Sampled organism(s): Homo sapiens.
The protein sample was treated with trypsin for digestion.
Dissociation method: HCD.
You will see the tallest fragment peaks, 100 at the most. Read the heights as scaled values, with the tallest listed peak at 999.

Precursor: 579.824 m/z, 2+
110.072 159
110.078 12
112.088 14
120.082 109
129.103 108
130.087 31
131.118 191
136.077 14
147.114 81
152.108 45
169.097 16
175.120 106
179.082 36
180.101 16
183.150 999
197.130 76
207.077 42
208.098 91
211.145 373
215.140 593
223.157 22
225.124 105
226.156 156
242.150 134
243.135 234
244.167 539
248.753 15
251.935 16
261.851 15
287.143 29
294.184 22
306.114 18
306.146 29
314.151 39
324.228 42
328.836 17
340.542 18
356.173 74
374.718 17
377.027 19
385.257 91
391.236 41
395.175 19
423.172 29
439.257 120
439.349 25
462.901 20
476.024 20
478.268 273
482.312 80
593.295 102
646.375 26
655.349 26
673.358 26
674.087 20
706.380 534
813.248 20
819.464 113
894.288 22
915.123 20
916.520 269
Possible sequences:
1. LQ[Deamidated]PILDSFPK, probability 99%
Molecular formula: C55H87N11O16 | Theoretical neutral mass: 1157.6332 Da | Protein match: Autoimmune regulator (AIRE, O43918) | Observed mass: 1157.633 Da | Stretches of unproven order: L1-Q2
Labelled peaks: 120.082 -> imm. F, 129.103 -> y1-H2O, 130.087 -> y1-NH3, 147.114 -> y1, 183.150 -> internal PI-CO, 211.145 -> internal PI, 215.140 -> a2, 225.124 -> b2-H2O, 226.156 -> y2-H2O, 243.135 -> b2, 244.167 -> y2, 324.228 -> internal PIL, 391.236 -> y3, 439.257 -> internal PILD, 478.268 -> y4, 593.295 -> y5, 673.358 -> internal PILDSF, 706.380 -> y6, 819.464 -> y7, 916.520 -> y8